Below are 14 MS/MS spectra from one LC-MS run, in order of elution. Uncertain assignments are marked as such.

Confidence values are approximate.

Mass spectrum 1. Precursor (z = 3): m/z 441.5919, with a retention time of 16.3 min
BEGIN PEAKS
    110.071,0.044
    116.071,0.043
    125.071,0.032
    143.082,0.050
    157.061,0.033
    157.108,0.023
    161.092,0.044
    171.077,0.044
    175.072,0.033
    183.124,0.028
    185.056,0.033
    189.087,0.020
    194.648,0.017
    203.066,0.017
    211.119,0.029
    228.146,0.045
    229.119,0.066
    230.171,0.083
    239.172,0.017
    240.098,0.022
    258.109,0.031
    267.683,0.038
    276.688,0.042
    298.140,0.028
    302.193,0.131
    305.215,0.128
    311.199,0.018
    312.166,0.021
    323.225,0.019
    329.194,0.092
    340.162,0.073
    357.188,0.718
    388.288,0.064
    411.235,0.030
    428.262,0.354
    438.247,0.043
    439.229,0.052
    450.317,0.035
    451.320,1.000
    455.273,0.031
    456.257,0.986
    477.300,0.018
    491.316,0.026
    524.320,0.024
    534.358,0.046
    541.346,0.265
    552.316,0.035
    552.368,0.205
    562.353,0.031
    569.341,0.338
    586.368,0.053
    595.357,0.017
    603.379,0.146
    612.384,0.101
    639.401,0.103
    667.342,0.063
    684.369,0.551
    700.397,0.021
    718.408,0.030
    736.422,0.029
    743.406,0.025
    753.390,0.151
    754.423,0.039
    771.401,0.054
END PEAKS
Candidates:
#1 RAEVLDSTK(tmtpro) - confident
Fragment ions: 451.32: y1 | 552.37: y2 | 276.69: y2(2+) | 639.40: y3 | 754.42: y4 | 228.15: b2 | 357.19: b3 | 456.26: b4 | 569.34: b5 | 684.37: b6 | 771.40: b7 | 534.36: y2-H2O | 267.68: y2-H2O(2+) | 311.20: y3-H2O(2+) | 736.42: y4-H2O | 211.12: b2-NH3 | 340.16: b3-NH3 | 438.25: b4-H2O | 439.23: b4-NH3 | 552.32: b5-NH3 | 667.34: b6-NH3 | 753.39: b7-H2O | 329.19: a3 | 428.26: a4 | 541.35: a5 | 743.41: a7 | 161.09: int. ST-CO | 171.08: int. ST-H2O | 175.07: int. DS-CO | 185.06: int. DS-H2O | 189.09: int. ST | 203.07: int. DS | 229.12: int. EV | 305.22: whole tag

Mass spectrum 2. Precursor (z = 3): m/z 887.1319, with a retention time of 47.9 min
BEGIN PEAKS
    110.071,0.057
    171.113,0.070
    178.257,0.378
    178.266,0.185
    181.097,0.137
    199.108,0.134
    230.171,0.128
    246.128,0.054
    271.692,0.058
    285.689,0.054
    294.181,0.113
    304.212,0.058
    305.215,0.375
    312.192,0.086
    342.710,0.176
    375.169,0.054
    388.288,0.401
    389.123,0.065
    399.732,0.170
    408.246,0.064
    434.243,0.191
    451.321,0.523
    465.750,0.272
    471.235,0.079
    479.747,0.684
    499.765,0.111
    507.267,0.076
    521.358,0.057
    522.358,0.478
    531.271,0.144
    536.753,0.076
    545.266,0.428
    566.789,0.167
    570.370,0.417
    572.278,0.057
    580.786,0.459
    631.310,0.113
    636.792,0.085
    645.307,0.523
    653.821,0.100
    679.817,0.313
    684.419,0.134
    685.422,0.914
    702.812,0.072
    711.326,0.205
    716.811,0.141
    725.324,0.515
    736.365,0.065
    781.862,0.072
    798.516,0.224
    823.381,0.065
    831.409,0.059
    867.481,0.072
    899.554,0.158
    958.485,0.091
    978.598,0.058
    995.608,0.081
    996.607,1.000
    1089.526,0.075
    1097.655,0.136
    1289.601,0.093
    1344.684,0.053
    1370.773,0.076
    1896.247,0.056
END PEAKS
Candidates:
#1 K(tmtpro)HNNC(cam)MAEC(cam)LTPTIYAK(tmtpro) - possible
#2 (tmtpro)-KHNNC(cam)MAEC(cam)LTPTIYAK(tmtpro) - possible
Fragment ions (first sequence): 451.32: y1 | 522.36: y2 | 685.42: y3 | 899.55: y5 | 996.61: y6 | 1097.66: y7 | 1370.77: y9 | 570.37: b2 | 285.69: b2(2+) | 684.42: b3 | 342.71: b3(2+) | 399.73: b4(2+) | 958.49: b5 | 479.75: b5(2+) | 1089.53: b6 | 545.27: b6(2+) | 580.79: b7(2+) | 1289.60: b8 | 645.31: b8(2+) | 725.32: b9(2+) | 781.86: b10(2+) | 978.60: y6-H2O | 471.24: b5-NH3(2+) | 536.75: b6-NH3(2+) | 572.28: b7-NH3(2+) | 636.79: b8-NH3(2+) | 716.81: b9-NH3(2+) | 823.38: b11-H2O(2+) | 171.11: int. TP-CO | 181.10: int. TP-H2O | 199.11: int. TP | 294.18: int. LTP-H2O | 312.19: int. LTP | 375.17: int. C(cam)LT | 389.12: int. NNC(cam) | 110.07: H immonium | 305.22: whole tag

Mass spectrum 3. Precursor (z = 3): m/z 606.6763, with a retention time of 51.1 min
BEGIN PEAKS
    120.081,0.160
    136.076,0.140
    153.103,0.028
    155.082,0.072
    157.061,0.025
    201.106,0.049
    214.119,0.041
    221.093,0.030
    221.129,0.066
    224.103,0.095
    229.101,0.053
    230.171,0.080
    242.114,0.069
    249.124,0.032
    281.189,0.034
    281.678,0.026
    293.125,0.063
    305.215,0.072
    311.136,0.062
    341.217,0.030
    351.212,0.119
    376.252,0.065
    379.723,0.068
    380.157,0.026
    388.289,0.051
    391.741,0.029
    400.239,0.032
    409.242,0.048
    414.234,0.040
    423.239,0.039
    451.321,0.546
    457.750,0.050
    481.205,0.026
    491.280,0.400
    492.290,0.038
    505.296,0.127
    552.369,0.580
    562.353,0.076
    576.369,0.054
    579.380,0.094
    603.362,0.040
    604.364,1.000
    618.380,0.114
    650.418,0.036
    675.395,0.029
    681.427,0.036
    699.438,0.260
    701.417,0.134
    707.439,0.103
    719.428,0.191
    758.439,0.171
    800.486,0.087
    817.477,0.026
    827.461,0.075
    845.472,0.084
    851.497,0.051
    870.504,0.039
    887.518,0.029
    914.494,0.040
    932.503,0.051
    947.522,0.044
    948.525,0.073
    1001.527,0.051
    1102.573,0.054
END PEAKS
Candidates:
#1 (tmtpro)-AEITPMYGAQK(tmtpro) as its M+1 isotope - confident
Fragment ions: 451.32: y1 | 579.38: y2 | 650.42: y3 | 707.44: y4 | 870.50: y5 | 376.25: b1 | 505.30: b2 | 618.38: b3 | 719.43: b4 | 947.52: b6 | 562.35: y2-NH3 | 281.68: y2-NH3(2+) | 701.42: b4-H2O | 136.08: Y immonium | 305.22: whole tag | 948.53: b6 isotope

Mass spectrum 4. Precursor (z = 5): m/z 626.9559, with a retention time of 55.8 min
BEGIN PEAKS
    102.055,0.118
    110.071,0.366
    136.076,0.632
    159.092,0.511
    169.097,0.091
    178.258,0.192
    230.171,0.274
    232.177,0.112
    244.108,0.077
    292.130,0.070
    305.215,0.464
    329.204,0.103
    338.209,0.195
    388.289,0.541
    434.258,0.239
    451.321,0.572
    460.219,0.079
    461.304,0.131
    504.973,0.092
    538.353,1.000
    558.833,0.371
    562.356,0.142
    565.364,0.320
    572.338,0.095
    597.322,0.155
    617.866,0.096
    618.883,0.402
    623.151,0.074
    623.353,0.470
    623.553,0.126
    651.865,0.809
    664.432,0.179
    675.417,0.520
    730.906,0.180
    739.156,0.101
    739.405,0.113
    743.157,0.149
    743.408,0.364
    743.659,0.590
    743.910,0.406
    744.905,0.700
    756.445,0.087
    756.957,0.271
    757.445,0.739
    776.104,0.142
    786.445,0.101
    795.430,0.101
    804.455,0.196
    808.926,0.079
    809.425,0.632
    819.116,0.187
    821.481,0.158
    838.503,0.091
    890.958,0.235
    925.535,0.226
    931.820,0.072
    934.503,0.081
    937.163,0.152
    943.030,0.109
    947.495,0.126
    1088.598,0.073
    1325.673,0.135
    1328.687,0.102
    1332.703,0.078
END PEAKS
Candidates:
#1 (tmtpro)-EYSK(tmtpro)EGWEYLK(tmtpro)EHSK(tmtpro) as its M+1 isotope - confident
Fragment ions: 451.32: y1 | 538.35: y2 | 675.42: y3 | 338.21: y3(2+) | 804.46: y4 | 618.88: y5(2+) | 756.96: y7(2+) | 504.97: y7(3+) | 821.48: y8(2+) | 943.03: y10(2+) | 434.26: b1 | 597.32: b2 | 558.83: b4(2+) | 623.35: b5(2+) | 651.87: b6(2+) | 744.91: b7(2+) | 809.43: b8(2+) | 890.96: b9(2+) | 947.50: b10(2+) | 776.10: b11(3+) | 819.12: b12(3+) | 329.20: y3-H2O(2+) | 786.45: y4-H2O | 623.15: precursor-H2O(5+) | 244.11: int. GW | 562.36: int. K(tmtpro)E | 838.50: int. EYLK(tmtpro) | 102.06: E immonium | 110.07: H immonium | 136.08: Y immonium | 159.09: W immonium | 305.22: whole tag

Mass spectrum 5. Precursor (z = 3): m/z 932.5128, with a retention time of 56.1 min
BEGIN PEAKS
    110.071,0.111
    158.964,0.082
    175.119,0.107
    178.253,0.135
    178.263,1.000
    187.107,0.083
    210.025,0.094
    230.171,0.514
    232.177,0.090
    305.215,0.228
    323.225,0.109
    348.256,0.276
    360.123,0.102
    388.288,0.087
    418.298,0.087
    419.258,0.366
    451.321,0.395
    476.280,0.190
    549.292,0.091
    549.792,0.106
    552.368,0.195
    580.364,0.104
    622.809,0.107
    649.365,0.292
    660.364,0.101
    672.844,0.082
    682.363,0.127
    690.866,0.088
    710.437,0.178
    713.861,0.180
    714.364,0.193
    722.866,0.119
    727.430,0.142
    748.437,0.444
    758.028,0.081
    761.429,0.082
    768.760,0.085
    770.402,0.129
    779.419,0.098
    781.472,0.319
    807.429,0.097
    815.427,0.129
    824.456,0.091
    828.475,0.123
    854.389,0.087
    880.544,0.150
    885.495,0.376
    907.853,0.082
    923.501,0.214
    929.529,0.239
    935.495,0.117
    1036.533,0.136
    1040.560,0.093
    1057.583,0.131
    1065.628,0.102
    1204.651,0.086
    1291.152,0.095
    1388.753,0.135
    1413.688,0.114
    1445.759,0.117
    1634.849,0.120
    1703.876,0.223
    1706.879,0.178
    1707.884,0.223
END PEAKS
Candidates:
#1 (tmtpro)-C(cam)LAVHPDM(ox)VTIATGQVAGTTK(tmtpro) as its M+1 isotope - confident
Fragment ions: 451.32: y1 | 552.37: y2 | 710.44: y4 | 781.47: y5 | 880.54: y6 | 1065.63: y8 | 649.37: b3 | 748.44: b4 | 885.50: b5 | 549.29: b7(2+) | 622.81: b8(2+) | 722.87: b10(2+) | 713.86: b10-H2O(2+) | 770.40: b11-H2O(2+) | 360.12: int. PDM(ox) | 110.07: H immonium | 305.22: whole tag | 549.79: b7(2+) isotope | 714.36: b10-H2O(2+) isotope

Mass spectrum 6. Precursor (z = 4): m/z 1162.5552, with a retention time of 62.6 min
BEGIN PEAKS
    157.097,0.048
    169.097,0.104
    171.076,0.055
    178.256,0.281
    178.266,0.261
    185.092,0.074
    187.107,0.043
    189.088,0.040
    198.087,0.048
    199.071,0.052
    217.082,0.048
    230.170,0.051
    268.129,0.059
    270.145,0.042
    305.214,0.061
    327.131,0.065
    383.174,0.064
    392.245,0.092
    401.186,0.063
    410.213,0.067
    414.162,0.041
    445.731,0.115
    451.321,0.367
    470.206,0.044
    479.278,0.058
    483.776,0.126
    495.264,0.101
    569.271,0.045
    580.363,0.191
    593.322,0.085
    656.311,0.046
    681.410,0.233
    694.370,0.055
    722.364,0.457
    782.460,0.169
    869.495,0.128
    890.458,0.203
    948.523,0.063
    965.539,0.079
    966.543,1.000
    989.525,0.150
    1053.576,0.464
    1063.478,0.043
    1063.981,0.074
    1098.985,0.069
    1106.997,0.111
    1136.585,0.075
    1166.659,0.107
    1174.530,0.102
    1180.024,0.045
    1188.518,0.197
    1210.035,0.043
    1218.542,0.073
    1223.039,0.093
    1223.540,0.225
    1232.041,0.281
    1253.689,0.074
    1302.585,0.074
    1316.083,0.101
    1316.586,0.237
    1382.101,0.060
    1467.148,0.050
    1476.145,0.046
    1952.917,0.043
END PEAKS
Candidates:
#1 (tmtpro)-SSNEPAVFSEDDEERESYSPAMTSVSEQSLSPSTTEK(tmtpro) as its M+1 isotope - confident
Fragment ions: 451.32: y1 | 580.36: y2 | 681.41: y3 | 782.46: y4 | 869.50: y5 | 966.54: y6 | 483.78: y6(2+) | 1053.58: y7 | 1166.66: y8 | 1253.69: y9 | 392.25: b1 | 479.28: b2 | 593.32: b3 | 722.36: b4 | 890.46: b6 | 989.53: b7 | 1136.59: b8 | 1063.48: b16(2+) | 1107.00: b17(2+) | 1188.52: b18(2+) | 1232.04: b19(2+) | 1316.08: b21(2+) | 1223.04: b19-H2O(2+) | 694.37: a4 | 157.10: int. SP-CO | 169.10: int. PA | 171.08: int. TS-H2O | 185.09: int. SP | 187.11: int. SV | 189.09: int. TS | 199.07: int. SE-H2O | 217.08: int. SE | 401.19: int. PAMT | 305.21: whole tag | 1063.98: b16(2+) isotope | 1223.54: b19-H2O(2+) isotope | 1316.59: b21(2+) isotope

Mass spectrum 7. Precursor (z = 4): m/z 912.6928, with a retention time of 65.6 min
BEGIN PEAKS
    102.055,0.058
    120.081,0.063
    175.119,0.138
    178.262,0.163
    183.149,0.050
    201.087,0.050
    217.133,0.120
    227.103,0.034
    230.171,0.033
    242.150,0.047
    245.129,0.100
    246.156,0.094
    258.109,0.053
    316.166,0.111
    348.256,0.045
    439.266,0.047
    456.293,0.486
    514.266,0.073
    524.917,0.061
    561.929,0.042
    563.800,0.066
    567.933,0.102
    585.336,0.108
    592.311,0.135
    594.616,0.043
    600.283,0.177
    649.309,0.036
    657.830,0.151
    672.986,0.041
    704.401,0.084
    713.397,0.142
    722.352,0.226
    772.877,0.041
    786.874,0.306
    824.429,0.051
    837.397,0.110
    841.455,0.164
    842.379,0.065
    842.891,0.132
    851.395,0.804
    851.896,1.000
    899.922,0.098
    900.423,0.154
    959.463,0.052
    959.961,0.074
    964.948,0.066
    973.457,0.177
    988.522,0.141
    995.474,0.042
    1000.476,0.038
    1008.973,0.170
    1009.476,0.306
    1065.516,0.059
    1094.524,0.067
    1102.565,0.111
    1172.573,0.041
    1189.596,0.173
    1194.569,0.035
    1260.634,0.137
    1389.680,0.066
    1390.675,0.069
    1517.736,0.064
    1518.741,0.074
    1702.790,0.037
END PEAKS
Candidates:
#1 (tmtpro)-QRDHGEVGMEEEPFALGAEASNFQQEPIAR as its M+1 isotope - confident
Fragment ions: 175.12: y1 | 246.16: y2 | 456.29: y4 | 585.34: y5 | 713.40: y6 | 988.52: y8 | 1102.57: y9 | 1189.60: y10 | 1260.63: y11 | 1389.68: y12 | 1517.74: y14 | 704.40: b3 | 841.46: b4 | 514.27: b6(2+) | 563.80: b7(2+) | 592.31: b8(2+) | 657.83: b9(2+) | 722.35: b10(2+) | 786.87: b11(2+) | 524.92: b11(3+) | 851.40: b12(2+) | 567.93: b12(3+) | 899.92: b13(2+) | 600.28: b13(3+) | 973.46: b14(2+) | 649.31: b14(3+) | 1008.97: b15(2+) | 672.99: b15(3+) | 1065.52: b16(2+) | 439.27: y4-NH3 | 1172.57: y10-NH3 | 824.43: b4-NH3 | 964.95: b14-NH3(2+) | 201.09: int. AE | 217.13: int. PF-CO | 227.10: int. EP | 242.15: int. ALG | 245.13: int. PF | 258.11: int. QE | 316.17: int. PFA | 102.06: E immonium | 120.08: F immonium | 851.90: b12(2+) isotope | 900.42: b13(2+) isotope | 1009.48: b15(2+) isotope | 1390.68: y12 isotope | 1518.74: y14 isotope

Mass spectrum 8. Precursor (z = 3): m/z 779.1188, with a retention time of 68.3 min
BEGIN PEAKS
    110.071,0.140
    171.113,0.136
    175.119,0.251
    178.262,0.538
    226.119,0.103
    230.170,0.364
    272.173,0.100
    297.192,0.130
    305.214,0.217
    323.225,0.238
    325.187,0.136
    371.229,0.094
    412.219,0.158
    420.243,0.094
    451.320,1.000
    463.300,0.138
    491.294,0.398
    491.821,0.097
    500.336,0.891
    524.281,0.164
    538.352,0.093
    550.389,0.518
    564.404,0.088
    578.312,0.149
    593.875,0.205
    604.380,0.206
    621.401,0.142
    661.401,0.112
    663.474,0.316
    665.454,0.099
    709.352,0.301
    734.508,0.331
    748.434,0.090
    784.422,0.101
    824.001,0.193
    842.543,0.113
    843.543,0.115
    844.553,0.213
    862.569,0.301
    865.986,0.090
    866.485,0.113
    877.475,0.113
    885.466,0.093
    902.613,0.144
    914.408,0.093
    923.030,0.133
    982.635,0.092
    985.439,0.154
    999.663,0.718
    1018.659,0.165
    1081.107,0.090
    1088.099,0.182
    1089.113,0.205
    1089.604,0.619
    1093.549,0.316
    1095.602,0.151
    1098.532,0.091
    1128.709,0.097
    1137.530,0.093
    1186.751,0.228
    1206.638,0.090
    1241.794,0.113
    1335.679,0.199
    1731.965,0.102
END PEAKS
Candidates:
#1 (tmtpro)-WIGSETDLEPPVVK(tmtpro)R as its M+1 isotope - confident
Fragment ions: 175.12: y1 | 902.61: y5 | 999.66: y6 | 500.34: y6(2+) | 1128.71: y7 | 1241.79: y8 | 621.40: y8(2+) | 865.99: y13(2+) | 491.29: b1 | 604.38: b2 | 661.40: b3 | 748.43: b4 | 877.48: b5 | 1093.55: b7 | 1206.64: b8 | 1335.68: b9 | 982.64: y6-NH3 | 491.82: y6-NH3(2+) | 463.30: a1 | 305.21: whole tag | 866.49: y13(2+) isotope

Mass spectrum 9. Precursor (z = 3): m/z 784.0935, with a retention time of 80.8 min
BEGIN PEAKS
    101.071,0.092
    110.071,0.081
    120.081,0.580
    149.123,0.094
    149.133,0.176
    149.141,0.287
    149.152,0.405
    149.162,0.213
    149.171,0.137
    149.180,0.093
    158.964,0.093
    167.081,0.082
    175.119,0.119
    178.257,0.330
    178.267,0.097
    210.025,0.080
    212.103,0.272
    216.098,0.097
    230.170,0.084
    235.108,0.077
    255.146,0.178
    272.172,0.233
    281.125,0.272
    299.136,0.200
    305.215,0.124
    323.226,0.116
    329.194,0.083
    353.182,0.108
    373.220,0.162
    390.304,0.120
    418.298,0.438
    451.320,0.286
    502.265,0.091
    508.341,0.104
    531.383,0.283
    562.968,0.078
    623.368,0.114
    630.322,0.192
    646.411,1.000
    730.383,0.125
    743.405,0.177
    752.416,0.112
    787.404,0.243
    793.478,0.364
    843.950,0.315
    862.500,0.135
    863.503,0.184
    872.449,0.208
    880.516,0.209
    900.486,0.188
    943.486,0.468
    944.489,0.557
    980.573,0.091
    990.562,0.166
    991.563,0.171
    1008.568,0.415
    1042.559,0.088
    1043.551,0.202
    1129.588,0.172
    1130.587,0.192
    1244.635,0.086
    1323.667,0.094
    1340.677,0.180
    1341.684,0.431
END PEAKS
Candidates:
#1 (tmtpro)-LLDFSQPNSVAELQETPR as its M+2 isotope - confident
Fragment ions: 175.12: y1 | 272.17: y2 | 373.22: y3 | 502.27: y4 | 630.32: y5 | 743.41: y6 | 872.45: y7 | 943.49: y8 | 1042.56: y9 | 1129.59: y10 | 1340.68: y12 | 418.30: b1 | 531.38: b2 | 646.41: b3 | 793.48: b4 | 880.52: b5 | 1008.57: b6 | 255.15: y2-NH3 | 1323.67: y12-NH3 | 862.50: b5-H2O | 990.56: b6-H2O | 390.30: a1 | 980.57: a6 | 212.10: int. PN | 216.10: int. SQ | 235.11: int. FS | 281.13: int. PNS-H2O | 299.14: int. PNS | 101.07: Q immonium | 120.08: F immonium | 305.22: whole tag | 863.50: b5-H2O isotope | 944.49: y8 isotope | 991.56: b6-H2O isotope | 1130.59: y10 isotope | 1341.68: y12 isotope

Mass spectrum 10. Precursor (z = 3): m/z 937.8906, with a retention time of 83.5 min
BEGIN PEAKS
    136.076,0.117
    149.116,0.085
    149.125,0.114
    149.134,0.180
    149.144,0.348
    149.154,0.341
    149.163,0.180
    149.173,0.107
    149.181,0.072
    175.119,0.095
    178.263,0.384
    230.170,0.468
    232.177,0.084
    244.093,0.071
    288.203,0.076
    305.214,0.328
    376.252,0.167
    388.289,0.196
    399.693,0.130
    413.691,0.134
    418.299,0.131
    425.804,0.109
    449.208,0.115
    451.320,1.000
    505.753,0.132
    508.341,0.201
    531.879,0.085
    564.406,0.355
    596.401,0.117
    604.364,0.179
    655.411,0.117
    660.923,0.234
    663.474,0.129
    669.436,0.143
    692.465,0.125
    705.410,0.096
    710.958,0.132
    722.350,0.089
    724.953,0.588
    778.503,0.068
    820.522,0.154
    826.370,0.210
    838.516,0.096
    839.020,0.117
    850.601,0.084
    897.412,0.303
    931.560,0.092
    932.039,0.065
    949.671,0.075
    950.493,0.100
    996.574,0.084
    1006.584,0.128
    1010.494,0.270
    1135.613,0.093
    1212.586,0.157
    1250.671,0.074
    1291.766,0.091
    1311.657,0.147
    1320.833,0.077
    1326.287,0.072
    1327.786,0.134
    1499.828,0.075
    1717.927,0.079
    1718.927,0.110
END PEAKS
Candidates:
#1 (tmtpro)-IK(tmtpro)VLEEQINEGEQQLK(tmtpro) as its M+1 isotope - likely
#2 (tmtpro)-IK(tmtpro)VLEEQIN(deam)EGEQQLK(tmtpro) - unlikely
Fragment ions (first sequence): 451.32: y1 | 564.41: y2 | 692.47: y3 | 820.52: y4 | 1006.58: y6 | 418.30: b1 | 850.60: b2 | 425.80: b2(2+) | 949.67: b3 | 531.88: b4(2+) | 596.40: b5(2+) | 1320.83: b6 | 660.92: b6(2+) | 724.95: b7(2+) | 838.52: b9(2+) | 305.21: whole tag | 839.02: b9(2+) isotope

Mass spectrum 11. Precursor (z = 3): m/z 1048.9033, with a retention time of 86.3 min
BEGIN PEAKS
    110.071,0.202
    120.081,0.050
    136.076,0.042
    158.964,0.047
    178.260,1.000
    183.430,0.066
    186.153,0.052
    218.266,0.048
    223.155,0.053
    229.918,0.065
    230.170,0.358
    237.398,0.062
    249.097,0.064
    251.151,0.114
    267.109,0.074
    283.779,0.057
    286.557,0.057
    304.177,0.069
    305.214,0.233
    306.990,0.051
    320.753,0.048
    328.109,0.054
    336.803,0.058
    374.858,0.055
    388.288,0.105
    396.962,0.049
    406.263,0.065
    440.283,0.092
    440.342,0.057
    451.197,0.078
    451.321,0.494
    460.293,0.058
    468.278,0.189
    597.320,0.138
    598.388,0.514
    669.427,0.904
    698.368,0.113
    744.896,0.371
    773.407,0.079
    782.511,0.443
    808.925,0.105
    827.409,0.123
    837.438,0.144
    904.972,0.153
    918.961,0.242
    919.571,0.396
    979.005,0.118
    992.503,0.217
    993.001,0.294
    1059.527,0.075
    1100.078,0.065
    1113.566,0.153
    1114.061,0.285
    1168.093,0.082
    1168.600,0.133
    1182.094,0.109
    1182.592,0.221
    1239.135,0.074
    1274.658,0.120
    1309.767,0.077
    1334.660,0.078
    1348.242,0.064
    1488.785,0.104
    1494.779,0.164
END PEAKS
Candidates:
#1 (tmtpro)-YETEK(tmtpro)NN(deam)GAGYFLEHLAFK(tmtpro) - confident
Fragment ions: 451.32: y1 | 598.39: y2 | 669.43: y3 | 782.51: y4 | 919.57: y5 | 460.29: y5(2+) | 468.28: b1 | 597.32: b2 | 698.37: b3 | 827.41: b4 | 1488.79: b7 | 744.90: b7(2+) | 773.41: b8(2+) | 808.93: b9(2+) | 837.44: b10(2+) | 918.96: b11(2+) | 992.50: b12(2+) | 1113.57: b14(2+) | 1182.09: b15(2+) | 440.28: a1 | 223.16: int. HL-CO | 249.10: int. EH-H2O | 251.15: int. HL | 267.11: int. EH | 110.07: H immonium | 120.08: F immonium | 136.08: Y immonium | 305.21: whole tag | 993.00: b12(2+) isotope | 1114.06: b14(2+) isotope | 1182.59: b15(2+) isotope

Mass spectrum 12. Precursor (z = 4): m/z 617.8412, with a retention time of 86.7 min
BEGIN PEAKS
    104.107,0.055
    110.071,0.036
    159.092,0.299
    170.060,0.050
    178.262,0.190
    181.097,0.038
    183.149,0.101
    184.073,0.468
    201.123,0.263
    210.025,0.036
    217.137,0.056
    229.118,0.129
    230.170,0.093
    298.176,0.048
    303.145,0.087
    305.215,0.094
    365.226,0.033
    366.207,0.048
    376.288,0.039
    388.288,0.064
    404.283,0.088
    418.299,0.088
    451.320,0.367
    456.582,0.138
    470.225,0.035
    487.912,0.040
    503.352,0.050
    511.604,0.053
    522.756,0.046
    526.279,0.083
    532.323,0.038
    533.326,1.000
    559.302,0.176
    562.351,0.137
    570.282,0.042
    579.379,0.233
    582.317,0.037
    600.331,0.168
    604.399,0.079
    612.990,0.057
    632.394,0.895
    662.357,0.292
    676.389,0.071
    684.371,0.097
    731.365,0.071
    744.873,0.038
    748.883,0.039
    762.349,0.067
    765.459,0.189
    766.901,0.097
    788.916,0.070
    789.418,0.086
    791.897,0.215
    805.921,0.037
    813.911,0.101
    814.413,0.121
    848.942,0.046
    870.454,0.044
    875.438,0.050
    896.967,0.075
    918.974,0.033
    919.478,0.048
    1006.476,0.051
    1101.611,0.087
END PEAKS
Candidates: unassigned

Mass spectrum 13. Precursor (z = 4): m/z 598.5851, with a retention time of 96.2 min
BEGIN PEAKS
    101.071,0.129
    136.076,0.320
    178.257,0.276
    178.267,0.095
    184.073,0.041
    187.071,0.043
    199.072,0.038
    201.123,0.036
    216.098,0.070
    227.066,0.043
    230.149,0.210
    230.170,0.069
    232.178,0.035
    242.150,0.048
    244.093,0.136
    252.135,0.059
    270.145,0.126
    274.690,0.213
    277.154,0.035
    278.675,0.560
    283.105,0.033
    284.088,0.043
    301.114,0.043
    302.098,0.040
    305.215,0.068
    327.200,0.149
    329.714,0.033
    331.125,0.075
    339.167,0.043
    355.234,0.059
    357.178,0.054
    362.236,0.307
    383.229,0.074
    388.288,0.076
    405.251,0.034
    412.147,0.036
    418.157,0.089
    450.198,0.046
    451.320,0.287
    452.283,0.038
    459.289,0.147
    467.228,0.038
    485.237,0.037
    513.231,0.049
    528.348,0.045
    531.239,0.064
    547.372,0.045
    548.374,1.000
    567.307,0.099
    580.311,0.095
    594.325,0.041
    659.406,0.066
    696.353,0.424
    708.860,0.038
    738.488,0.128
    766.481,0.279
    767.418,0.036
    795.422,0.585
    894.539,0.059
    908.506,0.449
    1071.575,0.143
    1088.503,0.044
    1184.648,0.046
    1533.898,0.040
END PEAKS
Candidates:
#1 (tmtpro)-FDEVLYLSSQDLQPK(tmtpro) as its M+1 isotope - confident
Fragment ions: 451.32: y1 | 548.37: y2 | 274.69: y2(2+) | 452.28: b1 | 567.31: b2 | 696.35: b3 | 795.42: b4 | 908.51: b5 | 1071.58: b6 | 1184.65: b7 | 659.41: y3-NH3 | 201.12: int. LS | 216.10: int. SQ | 242.15: int. LQ | 244.09: int. QD | 277.15: int. LY | 331.13: int. SQD | 357.18: int. QDL | 418.16: int. SSQD | 485.24: int. QDLQ | 101.07: Q immonium | 136.08: Y immonium | 305.22: whole tag

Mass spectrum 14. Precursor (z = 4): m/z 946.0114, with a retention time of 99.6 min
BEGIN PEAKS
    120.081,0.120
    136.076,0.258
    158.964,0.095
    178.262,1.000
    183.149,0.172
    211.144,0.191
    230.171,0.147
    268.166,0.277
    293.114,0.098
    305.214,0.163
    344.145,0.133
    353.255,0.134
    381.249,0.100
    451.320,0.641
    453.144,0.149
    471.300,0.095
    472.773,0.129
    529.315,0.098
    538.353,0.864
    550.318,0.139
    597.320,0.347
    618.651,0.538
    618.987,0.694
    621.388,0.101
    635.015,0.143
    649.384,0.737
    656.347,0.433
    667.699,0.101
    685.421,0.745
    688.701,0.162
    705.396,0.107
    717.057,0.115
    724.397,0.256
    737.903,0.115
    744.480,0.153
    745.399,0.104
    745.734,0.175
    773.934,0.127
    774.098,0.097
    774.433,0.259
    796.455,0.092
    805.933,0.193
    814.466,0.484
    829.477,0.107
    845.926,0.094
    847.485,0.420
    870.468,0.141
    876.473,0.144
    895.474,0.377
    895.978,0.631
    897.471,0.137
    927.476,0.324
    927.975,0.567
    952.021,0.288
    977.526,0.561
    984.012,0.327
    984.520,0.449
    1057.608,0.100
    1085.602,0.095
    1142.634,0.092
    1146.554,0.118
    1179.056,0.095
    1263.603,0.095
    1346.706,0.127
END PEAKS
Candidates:
#1 (tmtpro)-M(ox)HAAYIRPGGVHQDLPLGLLDDIYEFSK(tmtpro) as its M+1 isotope - possible
#2 (tmtpro)-MHAAYIRP(ox)GGVHQDLPLGLLDDIYEFSK(tmtpro) as its M+1 isotope - unlikely
Fragment ions (first sequence): 451.32: y1 | 538.35: y2 | 685.42: y3 | 814.47: y4 | 977.53: y5 | 805.93: b12(2+) | 927.48: b14(2+) | 618.65: b14(3+) | 984.01: b15(2+) | 656.35: b15(3+) | 688.70: b16(3+) | 745.40: b18(3+) | 897.47: b22(3+) | 796.46: y4-H2O | 268.17: int. PLG | 344.15: int. LDD | 381.25: int. LPLG | 120.08: F immonium | 136.08: Y immonium | 305.21: whole tag | 618.99: b14(3+) isotope | 745.73: b18(3+) isotope | 927.98: b14(2+) isotope | 984.52: b15(2+) isotope

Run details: The origin of the sample is Mus musculus. Proteins were digested with trypsin. Instrument: Orbitrap Fusion Lumos (fragmentation by HCD).